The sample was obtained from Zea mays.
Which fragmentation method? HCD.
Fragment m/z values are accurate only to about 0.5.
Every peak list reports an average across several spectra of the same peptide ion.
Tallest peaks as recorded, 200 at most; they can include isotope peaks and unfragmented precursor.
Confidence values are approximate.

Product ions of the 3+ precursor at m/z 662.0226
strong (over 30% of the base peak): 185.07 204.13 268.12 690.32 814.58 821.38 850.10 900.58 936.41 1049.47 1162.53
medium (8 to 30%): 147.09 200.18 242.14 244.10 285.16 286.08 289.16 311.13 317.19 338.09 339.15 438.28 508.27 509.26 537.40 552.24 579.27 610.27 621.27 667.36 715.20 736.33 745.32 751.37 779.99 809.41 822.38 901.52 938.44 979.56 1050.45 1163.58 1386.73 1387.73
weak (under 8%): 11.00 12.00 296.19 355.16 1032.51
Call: ALTAAGISHIIDMTGNTIGK, 0.99
Mods: none | Formula: C85H146N24O28S | Backbone bonds with an ion: 12 of 19 | Residues the ladder does not order: A1-L2, A5-I7, S8-H9, T14-T17
Peak annotations: y18++ (900.58), b2+ (185.07), y16++ (814.58), y2+ (204.13), y10+ (1049.47), y9+ (936.41), y17++ (850.10), b3-H2O+ (268.12), y8+ (821.38), y11+ (1162.53), y7+ (690.32), y10+ isotope (1050.45), b4-H2O+ (339.15), b3+ (286.08), y1+ (147.09), y3+ (317.19), y13+ (1386.73), b8-H2O+ (667.36), y13+ isotope (1387.73), y10-NH3+ (1032.51)